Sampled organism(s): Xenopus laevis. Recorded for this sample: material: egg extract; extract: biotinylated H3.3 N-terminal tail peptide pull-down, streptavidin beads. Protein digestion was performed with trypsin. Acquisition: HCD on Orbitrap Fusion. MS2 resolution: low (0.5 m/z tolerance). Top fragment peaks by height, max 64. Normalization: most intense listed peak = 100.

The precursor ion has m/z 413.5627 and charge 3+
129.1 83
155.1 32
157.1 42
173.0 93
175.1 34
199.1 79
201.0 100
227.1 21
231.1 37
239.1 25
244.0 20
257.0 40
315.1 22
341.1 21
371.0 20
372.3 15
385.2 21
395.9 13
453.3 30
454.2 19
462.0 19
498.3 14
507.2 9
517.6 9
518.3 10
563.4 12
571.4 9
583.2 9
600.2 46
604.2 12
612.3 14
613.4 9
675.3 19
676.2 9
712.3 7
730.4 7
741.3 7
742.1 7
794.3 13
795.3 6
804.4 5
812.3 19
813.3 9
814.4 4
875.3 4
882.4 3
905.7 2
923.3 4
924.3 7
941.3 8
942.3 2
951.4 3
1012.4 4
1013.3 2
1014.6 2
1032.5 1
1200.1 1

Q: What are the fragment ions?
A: 129.1 = y2++ | 199.1 = a2+ | 227.1 = b2+ | 239.1 = y2-H2O+ | 257.0 = y2+ | 371.0 = y6++ or b7++ | 385.2 = y3+ | 498.3 = y4+ or b5+ | 507.2 = y9++ | 563.4 = y10++ | 612.3 = y5+ | 812.3 = y7+ | 813.3 = y7+ M+1 | 923.3 = y8-H2O+ | 924.3 = y8-NH3+ | 941.3 = y8+ | 942.3 = y8+ M+1 | 1012.4 = y9+ | 1013.3 = y9+ M+1

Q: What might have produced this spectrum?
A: LLAEAENIKHT, 99%

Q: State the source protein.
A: Protein PET100 homolog, mitochondrial (pet100.L, A0A1L8H2E1), residues 68 to 78.